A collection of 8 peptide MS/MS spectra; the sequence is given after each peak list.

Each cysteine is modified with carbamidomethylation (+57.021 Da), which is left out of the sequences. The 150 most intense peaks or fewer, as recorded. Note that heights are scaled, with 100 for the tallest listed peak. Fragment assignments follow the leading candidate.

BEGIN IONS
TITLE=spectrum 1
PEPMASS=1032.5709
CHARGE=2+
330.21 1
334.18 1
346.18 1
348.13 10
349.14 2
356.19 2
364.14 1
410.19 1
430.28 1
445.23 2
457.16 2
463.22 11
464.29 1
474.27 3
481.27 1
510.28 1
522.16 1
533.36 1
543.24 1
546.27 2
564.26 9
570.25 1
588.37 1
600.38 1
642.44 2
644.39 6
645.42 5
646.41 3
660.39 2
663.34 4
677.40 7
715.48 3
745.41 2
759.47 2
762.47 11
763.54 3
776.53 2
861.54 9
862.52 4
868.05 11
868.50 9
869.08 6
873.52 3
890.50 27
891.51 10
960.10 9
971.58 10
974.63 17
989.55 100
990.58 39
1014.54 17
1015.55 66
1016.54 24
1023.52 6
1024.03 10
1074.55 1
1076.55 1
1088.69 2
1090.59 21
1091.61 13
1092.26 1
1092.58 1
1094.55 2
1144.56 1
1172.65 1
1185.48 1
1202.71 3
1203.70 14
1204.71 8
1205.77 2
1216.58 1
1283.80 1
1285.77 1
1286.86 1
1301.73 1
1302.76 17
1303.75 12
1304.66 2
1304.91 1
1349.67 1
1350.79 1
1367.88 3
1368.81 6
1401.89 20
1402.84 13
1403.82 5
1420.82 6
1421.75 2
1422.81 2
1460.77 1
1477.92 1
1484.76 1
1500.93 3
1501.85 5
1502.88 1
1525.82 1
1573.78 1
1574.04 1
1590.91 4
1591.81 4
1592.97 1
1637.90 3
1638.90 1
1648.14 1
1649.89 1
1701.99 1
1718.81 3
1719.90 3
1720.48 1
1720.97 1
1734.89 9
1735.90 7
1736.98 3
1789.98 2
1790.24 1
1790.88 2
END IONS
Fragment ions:
y5	474.27
b5	564.26
y7	644.39
b6	663.34
y8	715.48
b7	762.47
b7 isotope	763.54
b8	861.54
y9	862.52
y18++	868.05
b9	974.63
y20++	989.55
b10-NH3	1014.54
y11-H2O	1015.55
parent-H2O++	1023.52
b11	1088.69
y12	1090.59
y12 isotope	1091.61
b12	1202.71
y13	1203.70
y13 isotope	1204.71
y14	1302.76
y14 isotope	1303.75
y15	1401.89
b14	1420.82
b14 isotope	1421.75
y16	1500.93
b16	1590.91
b16 isotope	1591.81
y17	1637.90
y17 isotope	1638.90
y18	1734.89
y18 isotope	1735.90
Rank 1: SNKPHVVVLGGNFAGLGAAQK
P(correct): 99%
Modified residues: none | Theoretical neutral mass: 2063.1276 Da | Residues the ladder does not order: N2-K3, G15-L16, G17-K21

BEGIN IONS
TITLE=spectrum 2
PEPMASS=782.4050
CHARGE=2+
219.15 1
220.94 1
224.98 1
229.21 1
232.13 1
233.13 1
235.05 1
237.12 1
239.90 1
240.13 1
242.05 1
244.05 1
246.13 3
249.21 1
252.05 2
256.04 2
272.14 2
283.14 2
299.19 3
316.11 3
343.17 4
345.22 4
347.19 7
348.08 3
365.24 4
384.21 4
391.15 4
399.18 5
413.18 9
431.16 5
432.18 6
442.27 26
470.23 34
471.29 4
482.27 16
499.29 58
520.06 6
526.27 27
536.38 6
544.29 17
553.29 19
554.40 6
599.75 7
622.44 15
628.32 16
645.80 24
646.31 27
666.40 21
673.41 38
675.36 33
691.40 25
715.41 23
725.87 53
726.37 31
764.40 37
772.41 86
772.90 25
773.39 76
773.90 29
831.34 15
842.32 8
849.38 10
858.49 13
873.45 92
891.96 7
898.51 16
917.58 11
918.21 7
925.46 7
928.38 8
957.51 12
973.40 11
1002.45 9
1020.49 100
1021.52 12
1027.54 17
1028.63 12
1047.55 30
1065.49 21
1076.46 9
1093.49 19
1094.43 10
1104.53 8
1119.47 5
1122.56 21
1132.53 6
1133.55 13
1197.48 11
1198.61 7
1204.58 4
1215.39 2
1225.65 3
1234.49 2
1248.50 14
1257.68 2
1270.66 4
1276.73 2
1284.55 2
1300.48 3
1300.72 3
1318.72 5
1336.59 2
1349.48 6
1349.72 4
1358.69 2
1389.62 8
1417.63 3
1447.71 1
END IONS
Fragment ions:
y2	246.13
b3-NH3	299.19
b3	316.11
y3	345.22
b4-H2O	413.18
b4	431.16
y4	442.27
y5-NH3	482.27
y5	499.29
b5-H2O	526.27
b5	544.29
y6	628.32
y13-H2O++	666.40
b6-H2O	673.41
y13++	675.36
b6	691.40
y7	715.41
y8	772.41
b8-H2O	831.34
b8	849.38
y9	873.45
y10-H2O	1002.45
y10	1020.49
y10 isotope	1021.52
b10-H2O	1047.55
b10	1065.49
b11-H2O	1104.53
b11	1122.56
y11	1133.55
y12	1248.50
b13-H2O	1300.72
b13	1318.72
y13	1349.72
b14	1389.62
Rank 1: TLTDLFTGSEGPVAR
P(correct): 99%
Modified residues: none | Theoretical neutral mass: 1562.7940 Da | From protein: 3,4-dihydroxy-2-butanone 4-phosphate synthase (ribB, A0A1E7YLG3) | Residues: 262-276 | Residues the ladder does not order: T1-L2

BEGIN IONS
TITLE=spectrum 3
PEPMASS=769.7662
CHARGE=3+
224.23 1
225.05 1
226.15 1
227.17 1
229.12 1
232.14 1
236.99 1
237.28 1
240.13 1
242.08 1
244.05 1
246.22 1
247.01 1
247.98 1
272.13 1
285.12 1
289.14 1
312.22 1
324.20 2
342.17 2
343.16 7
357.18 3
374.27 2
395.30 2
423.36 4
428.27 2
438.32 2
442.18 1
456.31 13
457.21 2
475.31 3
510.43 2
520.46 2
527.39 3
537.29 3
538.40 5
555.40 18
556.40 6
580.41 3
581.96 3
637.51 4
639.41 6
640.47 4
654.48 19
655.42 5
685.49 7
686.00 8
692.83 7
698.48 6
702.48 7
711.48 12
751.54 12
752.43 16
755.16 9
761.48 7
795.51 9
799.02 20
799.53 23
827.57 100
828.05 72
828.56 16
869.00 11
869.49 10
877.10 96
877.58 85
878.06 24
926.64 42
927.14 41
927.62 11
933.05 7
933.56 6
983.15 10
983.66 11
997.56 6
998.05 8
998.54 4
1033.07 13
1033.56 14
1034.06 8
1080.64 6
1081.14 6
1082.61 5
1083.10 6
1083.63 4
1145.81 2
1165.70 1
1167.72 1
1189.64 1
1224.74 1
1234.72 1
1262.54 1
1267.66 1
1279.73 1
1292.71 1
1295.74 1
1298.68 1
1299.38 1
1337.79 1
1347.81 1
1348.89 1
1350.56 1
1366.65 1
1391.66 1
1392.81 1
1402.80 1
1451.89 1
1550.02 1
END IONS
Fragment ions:
b3	343.16
y4-NH3	357.18
y4	374.27
b4-H2O	438.32
b4	456.31
b4 isotope	457.21
b5-H2O	537.29
b5-NH3	538.40
b5	555.40
b5 isotope	556.40
b6-NH3	637.51
y7	639.41
b6	654.48
b6 isotope	655.42
y14++	685.49
b7	711.48
b8-NH3	751.54
y16-H2O++	761.48
y17++	799.02
y18++	827.57
y19++	877.10
y20++	926.64
y21++	983.15
b23++	1081.14
Rank 1: VDQLVVGGGIANTFLLAAGHGIGK
P(correct): 90%
Modified residues: none | Theoretical neutral mass: 2306.2747 Da | From protein: Phosphoglycerate kinase (pgk, A0A1E7YWR9) | Residues: 214-237 | Residues the ladder does not order: V1-Q3, G8-I10, A11-A17, A18-H20, G21-G23

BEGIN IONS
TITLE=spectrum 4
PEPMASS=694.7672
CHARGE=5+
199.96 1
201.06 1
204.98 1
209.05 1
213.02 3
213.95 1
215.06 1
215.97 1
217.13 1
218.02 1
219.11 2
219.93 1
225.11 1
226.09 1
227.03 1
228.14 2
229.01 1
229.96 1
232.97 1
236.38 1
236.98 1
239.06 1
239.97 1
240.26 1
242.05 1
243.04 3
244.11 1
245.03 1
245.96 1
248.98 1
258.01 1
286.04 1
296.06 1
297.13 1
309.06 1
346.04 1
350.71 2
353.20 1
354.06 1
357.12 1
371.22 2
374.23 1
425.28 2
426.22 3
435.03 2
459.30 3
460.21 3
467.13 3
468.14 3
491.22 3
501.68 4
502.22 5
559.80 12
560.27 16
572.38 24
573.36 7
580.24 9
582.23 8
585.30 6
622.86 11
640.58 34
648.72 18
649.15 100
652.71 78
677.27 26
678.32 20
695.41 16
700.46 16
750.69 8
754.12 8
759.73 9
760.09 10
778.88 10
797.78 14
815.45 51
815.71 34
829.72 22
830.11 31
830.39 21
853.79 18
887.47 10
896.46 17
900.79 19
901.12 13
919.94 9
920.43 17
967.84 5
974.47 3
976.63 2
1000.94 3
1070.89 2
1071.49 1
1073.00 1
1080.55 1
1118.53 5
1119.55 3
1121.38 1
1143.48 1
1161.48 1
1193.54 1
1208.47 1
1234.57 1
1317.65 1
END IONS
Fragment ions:
b2	213.02
y4	459.30
y5	572.38
y5 isotope	573.36
y13++	677.27
y6	700.46
y22+++	760.09
y23+++	797.78
Rank 1: LVPEWEPTQILAAVAEVRDHSGGNEAQLQALK
P(correct): 90%
Modified residues: none | Theoretical neutral mass: 3468.8001 Da | From protein: Uncharacterized protein (BAE27_15790, A0A1E7YXA0) | Residues: 69-100 | Residues the ladder does not order: L1-V2, P3-Q9, L11-D19, H20-A26, Q29-K32

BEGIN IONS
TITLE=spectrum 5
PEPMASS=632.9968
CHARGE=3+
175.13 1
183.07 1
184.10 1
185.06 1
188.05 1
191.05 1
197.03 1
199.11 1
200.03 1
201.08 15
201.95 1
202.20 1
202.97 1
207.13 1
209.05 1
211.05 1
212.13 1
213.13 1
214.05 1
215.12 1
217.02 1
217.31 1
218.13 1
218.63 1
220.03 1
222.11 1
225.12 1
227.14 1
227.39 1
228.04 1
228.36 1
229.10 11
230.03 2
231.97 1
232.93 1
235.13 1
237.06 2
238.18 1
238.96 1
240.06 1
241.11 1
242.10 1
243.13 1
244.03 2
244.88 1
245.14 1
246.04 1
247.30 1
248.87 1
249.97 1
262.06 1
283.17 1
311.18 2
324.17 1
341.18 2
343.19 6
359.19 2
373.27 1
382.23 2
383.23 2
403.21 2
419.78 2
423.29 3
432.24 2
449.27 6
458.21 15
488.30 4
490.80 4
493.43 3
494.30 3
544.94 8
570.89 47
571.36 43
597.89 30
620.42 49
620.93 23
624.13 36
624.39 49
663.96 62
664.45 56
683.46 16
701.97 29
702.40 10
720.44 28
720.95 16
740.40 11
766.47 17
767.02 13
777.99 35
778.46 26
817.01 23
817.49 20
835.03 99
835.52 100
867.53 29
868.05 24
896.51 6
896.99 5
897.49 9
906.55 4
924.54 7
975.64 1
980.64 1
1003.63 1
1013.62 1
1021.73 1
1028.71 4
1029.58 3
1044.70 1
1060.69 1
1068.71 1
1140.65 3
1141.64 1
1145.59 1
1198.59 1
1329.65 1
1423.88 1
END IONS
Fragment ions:
a2	201.08
b2	229.10
b4	458.21
y8++	570.89
y9++	620.42
y10++	663.96
y5-H2O	702.40
y5	720.44
b7-NH3	740.40
y12++	777.99
y13++	835.03
y6	906.55
y8	1140.65
y8 isotope	1141.64
Rank 1: DINDLSVPHWVIFRW
P(correct): 99%
Modified residues: none | Theoretical neutral mass: 1895.9683 Da | From protein: DUF2782 domain-containing protein (BAE27_13230, A0A1E7YK07) | Residues: 99-113 | Residues the ladder does not order: D1-I2, P8-H9, V11-W15

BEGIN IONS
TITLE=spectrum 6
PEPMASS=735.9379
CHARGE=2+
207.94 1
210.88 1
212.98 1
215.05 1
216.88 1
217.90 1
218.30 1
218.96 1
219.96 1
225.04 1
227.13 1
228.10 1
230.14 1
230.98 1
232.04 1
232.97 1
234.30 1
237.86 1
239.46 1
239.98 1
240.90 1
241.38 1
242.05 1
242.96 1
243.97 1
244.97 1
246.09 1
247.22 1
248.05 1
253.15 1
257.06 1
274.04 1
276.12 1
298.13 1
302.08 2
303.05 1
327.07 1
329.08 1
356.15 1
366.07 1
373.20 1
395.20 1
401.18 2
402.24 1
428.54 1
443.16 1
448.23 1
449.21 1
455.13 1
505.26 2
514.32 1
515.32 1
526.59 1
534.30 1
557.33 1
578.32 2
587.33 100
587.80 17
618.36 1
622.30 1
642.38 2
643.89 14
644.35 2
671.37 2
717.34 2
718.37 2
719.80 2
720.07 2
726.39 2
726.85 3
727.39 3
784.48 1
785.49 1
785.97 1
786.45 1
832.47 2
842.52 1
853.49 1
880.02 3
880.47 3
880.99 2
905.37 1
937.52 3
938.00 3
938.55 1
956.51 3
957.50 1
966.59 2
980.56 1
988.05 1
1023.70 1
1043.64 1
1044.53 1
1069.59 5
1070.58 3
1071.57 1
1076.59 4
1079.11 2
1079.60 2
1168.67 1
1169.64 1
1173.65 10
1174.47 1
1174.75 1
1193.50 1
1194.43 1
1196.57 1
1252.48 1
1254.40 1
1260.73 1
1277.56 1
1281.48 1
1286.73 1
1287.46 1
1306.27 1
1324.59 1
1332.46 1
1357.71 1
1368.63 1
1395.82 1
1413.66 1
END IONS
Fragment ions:
y5	505.26
y11-H2O++	578.32
y11++	587.33
y12++	643.89
parent-H2O++	726.85
y11	1173.65
y11 isotope	1174.47
Rank 1: IALPPFTLIGATTR
P(correct): 90%
Modified residues: none | Theoretical neutral mass: 1469.8606 Da | From protein: Holliday junction branch migration complex subunit RuvB (ruvB, A0A1E7YMY2) | Residues: 148-161 | Residues the ladder does not order: I1-A2, P4-I9, G10-R14

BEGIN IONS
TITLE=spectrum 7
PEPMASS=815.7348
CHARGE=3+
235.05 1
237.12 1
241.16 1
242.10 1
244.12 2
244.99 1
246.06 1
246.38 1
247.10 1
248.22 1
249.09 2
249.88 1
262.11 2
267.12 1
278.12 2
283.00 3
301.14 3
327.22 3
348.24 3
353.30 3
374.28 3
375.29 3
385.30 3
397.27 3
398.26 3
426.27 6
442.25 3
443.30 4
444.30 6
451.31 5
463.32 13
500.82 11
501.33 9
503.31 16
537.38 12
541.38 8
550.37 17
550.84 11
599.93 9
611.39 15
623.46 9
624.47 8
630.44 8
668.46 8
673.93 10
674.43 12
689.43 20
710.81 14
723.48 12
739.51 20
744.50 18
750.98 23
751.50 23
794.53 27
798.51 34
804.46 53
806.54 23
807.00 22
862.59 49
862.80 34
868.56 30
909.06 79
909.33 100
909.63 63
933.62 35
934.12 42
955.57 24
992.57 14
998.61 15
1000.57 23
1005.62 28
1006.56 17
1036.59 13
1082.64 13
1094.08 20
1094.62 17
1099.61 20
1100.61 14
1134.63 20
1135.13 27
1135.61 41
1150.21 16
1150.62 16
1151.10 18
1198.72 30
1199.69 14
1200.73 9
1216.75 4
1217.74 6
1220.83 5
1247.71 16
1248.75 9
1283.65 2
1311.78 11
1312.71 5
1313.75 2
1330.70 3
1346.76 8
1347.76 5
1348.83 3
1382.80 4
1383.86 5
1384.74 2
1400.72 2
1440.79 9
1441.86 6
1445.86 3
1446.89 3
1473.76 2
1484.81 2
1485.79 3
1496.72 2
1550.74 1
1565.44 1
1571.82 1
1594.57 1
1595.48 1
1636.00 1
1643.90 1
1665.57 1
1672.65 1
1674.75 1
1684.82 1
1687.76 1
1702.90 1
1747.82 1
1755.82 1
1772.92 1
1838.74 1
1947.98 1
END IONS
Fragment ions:
y3	374.28
b4-NH3	397.27
b8++	451.31
b9++	500.82
y8++	503.31
y4	537.38
b10-H2O++	541.38
b10++	550.37
b11++	599.93
y5	668.46
y11++	673.93
b6	689.43
y12++	723.48
y6	739.51
b7	804.46
y7	868.56
b9	1000.57
y8	1005.62
y8 isotope	1006.56
b18++	1036.59
b10-NH3	1082.64
y18++	1094.62
b10	1099.61
b10 isotope	1100.61
y9	1134.63
y19-H2O++	1135.13
b20++	1150.21
b11	1198.72
b11 isotope	1199.69
y10	1247.71
y10 isotope	1248.75
b12	1311.78
b12 isotope	1312.71
y11	1346.76
y11 isotope	1347.76
b13	1440.79
b13 isotope	1441.86
y12	1445.86
y12 isotope	1446.89
Rank 1: SAVRCDDPVVVIEHEAMYNLK
P(correct): 99%
Modified residues: only the fixed ones | Theoretical neutral mass: 2444.1828 Da | From protein: Pyruvate dehydrogenase (BAE27_12450, A0A1E7YTB9) | Residues: 160-180 | Residues the ladder does not order: S1-V3, R4-D6, N19-L20

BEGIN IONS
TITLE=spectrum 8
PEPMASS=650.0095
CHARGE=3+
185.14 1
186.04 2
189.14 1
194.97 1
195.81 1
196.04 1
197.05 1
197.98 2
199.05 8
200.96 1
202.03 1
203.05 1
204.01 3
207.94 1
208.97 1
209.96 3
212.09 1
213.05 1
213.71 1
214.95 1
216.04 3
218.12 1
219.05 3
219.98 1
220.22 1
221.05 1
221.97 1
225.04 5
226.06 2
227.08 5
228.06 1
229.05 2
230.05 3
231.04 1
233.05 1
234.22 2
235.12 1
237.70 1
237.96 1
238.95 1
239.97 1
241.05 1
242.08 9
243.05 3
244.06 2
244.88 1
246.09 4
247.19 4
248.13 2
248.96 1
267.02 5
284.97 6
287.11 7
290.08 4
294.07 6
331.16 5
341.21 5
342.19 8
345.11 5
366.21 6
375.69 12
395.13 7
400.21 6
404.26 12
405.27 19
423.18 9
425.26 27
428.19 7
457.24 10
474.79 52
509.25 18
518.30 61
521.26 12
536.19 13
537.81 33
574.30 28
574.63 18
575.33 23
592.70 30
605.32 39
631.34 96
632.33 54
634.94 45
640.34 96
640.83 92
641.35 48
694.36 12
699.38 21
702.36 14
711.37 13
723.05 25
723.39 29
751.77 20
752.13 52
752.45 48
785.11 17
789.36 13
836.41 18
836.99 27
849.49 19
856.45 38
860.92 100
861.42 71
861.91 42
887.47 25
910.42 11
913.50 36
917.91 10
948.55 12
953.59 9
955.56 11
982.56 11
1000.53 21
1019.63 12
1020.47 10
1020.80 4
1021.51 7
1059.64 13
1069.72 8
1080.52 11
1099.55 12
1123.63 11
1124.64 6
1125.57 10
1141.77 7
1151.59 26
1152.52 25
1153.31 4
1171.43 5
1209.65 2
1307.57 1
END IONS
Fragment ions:
b2	294.07
b7++	375.69
y6++	400.21
y3-H2O	405.27
y3	423.18
b8++	425.26
y8++	457.24
b9++	474.79
b10-H2O++ or b15+++	509.25
b10++	518.30
b11-H2O++	537.81
b14++	699.38
b16++	836.99
b8	849.49
y7	856.45
b17++ or y17-H2O++	887.47
y8	913.50
b9	948.55
y9	1000.53
y10	1099.55
Rank 1: RHGVQTAVVSGGFTQFTR
P(correct): 99%
Modified residues: none | Theoretical neutral mass: 1947.0075 Da | From protein: Phosphoserine phosphatase (BAE27_05675, A0A1E7YNY2) | Residues: 247-264 | Residues the ladder does not order: R1-H2, G3-A7, F13-T14, T17-R18

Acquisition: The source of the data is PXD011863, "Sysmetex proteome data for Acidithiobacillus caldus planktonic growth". The material is from Acidithiobacillus caldus. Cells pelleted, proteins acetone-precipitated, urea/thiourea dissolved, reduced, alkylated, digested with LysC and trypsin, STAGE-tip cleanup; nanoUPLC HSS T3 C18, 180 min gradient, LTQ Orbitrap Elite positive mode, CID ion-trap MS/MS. Proteins were cut into peptides with trypsin. What were the spectra measured on? LTQ Orbitrap Elite. Fragment tolerance: 0.5 m/z.